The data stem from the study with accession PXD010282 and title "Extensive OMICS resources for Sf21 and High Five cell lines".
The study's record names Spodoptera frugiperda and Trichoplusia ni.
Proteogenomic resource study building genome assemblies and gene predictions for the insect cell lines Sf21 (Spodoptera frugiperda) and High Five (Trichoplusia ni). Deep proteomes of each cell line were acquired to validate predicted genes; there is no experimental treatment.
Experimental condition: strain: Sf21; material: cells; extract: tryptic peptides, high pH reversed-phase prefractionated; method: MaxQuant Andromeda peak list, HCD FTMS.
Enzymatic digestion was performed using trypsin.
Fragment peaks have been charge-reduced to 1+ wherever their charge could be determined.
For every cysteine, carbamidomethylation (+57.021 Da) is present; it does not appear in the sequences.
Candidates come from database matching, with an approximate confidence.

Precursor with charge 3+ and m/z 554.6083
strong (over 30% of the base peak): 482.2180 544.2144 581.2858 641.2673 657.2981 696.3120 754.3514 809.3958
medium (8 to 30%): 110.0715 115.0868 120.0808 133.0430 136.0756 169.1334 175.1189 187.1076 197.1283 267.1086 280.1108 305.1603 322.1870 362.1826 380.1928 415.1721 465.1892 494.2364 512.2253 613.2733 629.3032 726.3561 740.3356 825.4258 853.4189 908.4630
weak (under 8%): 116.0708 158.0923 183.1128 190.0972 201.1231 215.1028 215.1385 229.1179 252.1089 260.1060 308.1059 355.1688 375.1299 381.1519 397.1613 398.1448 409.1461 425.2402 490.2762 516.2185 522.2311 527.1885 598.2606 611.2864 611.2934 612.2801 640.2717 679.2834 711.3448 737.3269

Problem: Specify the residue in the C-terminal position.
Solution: Arginine, written R.

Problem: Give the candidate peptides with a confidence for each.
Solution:
1. YNHELPVLDVCFR (99%)

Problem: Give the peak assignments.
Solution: imm. H at 110.0715, imm. F at 120.0808, imm. C(cam) at 133.0430, imm. Y at 136.0756, y1-NH3 at 158.0923, PV-CO internal at 169.1334, y1 at 175.1189, DV-CO internal at 187.1076, PV internal at 197.1283, LD-CO internal at 201.1231, DV internal at 215.1028, LD internal at 229.1179, NH internal at 252.1089, b2-H2O at 260.1060, HE internal at 267.1086, CF-CO internal at 280.1108, y2-NH3 at 305.1603, CF internal at 308.1059, y2 at 322.1870, HEL-H2O internal at 362.1826, DVC internal at 375.1299, HEL internal at 380.1928, NHE internal at 381.1519, b3-H2O at 397.1613, b3-NH3 at 398.1448, b3 at 415.1721, PVLD internal at 425.2402, y3-NH3 at 465.1892, y3 at 482.2180, NHEL internal at 494.2364, a4 at 516.2185, b4-NH3 at 527.1885, b4 at 544.2144, y4 at 581.2858, a5 at 629.3032, b5-NH3 at 640.2717, b5 at 657.2981, y5-NH3 at 679.2834, y5 at 696.3120, a6 at 726.3561, b6-NH3 at 737.3269, b6 at 754.3514, y6 at 809.3958, a7 at 825.4258, b7 at 853.4189, y7 at 908.4630

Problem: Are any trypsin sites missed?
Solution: No missed cleavages.

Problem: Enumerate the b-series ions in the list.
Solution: b3, b4, b5, b6 and b7.

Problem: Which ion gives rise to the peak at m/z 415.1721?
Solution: Assignment for m/z 415.1721: b3, i.e. the first 3 residues (YNH), charge 1+.